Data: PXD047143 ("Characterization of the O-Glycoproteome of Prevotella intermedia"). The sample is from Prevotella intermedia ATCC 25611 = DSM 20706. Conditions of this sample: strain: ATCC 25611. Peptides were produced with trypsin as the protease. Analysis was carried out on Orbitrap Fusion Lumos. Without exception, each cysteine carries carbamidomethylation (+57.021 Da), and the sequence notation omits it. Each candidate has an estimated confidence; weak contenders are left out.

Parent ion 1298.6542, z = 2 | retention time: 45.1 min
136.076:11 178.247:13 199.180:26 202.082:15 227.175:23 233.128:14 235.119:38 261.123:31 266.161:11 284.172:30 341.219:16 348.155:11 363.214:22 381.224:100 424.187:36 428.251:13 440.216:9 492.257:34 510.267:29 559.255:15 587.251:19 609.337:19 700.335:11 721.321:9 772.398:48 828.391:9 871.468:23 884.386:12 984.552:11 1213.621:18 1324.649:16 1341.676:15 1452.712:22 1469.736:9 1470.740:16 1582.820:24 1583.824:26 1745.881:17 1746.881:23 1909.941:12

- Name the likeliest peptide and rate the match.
  IINSPYYYLQQNDIVYVEPHK [firm, 99%]

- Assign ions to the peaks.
  immonium Y 136.076, a2 199.180, int NS 202.082, b2 227.175, int PY-CO 233.128, int PH 235.119, int PY 261.123, y2-H2O 266.161, y2 284.172, b3 341.219, int SPY 348.155, y3-H2O 363.214, y3 381.224, int PYY 424.187, b4 428.251, int YYL 440.216, y4-H2O 492.257, y4 510.267, int PYYY 587.251, y5 609.337, int PYYYL 700.335, y6 772.398, int PYYYLQ 828.391, y7 871.468, y8 984.552, y10 1213.621, y11-NH3 1324.649, y11 1341.676, y12-NH3 1452.712, y12 1469.736, y12 iso1 1470.740, y13 1582.820, y13 iso1 1583.824, y14 1745.881, y14 iso1 1746.881

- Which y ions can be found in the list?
  y2, y3, y4, y5, y6, y7, y8, y10, y11, y12, y13 and y14.

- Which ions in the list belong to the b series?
  b2, b3 and b4.

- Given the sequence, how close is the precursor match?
  Using the theoretical m/z of 1298.6577, one obtains an error of -2.7 ppm.

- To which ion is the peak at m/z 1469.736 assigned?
  m/z 1469.736, ion y12, the last 12 residues (QQNDIVYVEPHK), charge 1+.